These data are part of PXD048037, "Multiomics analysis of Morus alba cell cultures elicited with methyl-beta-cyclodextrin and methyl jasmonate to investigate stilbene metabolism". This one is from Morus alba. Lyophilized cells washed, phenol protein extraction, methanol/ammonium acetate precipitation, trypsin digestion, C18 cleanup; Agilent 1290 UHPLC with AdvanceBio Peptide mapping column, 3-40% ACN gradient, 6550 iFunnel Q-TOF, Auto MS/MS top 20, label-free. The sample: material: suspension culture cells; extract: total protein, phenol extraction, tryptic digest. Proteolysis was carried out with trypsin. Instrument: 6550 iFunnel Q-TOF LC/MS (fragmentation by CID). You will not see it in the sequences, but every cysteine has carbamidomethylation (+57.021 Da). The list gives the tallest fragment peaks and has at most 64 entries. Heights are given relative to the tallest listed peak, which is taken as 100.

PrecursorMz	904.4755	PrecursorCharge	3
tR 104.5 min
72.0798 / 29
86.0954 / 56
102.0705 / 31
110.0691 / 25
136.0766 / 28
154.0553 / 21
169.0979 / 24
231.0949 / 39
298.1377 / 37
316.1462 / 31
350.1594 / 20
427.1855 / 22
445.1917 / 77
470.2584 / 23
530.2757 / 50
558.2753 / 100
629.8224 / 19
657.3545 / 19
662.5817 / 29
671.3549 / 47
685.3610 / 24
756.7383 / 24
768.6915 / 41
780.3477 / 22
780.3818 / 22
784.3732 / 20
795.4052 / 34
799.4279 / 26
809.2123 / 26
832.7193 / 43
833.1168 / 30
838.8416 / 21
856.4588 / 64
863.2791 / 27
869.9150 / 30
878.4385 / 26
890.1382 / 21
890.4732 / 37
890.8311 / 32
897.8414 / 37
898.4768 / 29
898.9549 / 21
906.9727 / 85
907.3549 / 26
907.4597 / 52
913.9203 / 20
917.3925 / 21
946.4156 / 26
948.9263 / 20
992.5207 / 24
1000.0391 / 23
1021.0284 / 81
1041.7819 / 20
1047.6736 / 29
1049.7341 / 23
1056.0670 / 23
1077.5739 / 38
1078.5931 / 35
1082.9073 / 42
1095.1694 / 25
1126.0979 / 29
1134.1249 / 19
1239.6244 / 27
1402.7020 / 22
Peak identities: 1239.6244 -> y11; 1402.7020 -> y12; 856.4588 -> y15(2+); 906.9727 -> y16(2+); 992.5207 -> y17(2+); 1021.0284 -> y18(2+); 1077.5739 -> y19(2+); 1134.1249 -> y20(2+); 799.4279 -> y21(3+); 316.1462 -> b3; 445.1917 -> b4; 558.2753 -> b5; 671.3549 -> b6; 298.1377 -> b3-H2O; 427.1855 -> b4-H2O; 898.4768 -> p-H2O(3+); 231.0949 -> int(TE); 72.0798 -> imm. V; 86.0954 -> imm. L/I; 110.0691 -> imm. H; 136.0766 -> imm. Y
ID: DVTELIGK(carb)TPLVYLNHVVDGCVAR
Posterior probability: 0.40